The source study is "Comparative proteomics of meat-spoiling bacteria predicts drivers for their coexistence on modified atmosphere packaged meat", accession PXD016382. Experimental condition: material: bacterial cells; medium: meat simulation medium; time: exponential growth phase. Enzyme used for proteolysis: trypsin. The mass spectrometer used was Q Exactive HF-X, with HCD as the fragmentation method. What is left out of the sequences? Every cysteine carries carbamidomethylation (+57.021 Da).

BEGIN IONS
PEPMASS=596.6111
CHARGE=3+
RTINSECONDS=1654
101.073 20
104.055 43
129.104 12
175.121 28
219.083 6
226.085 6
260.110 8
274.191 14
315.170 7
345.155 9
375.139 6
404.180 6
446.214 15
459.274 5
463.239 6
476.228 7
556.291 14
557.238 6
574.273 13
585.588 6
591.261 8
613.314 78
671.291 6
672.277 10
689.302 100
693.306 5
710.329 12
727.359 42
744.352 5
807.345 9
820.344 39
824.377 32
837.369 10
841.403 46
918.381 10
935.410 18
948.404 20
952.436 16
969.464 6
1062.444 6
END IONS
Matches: no confident match
Neutral mass: 1786.811 Da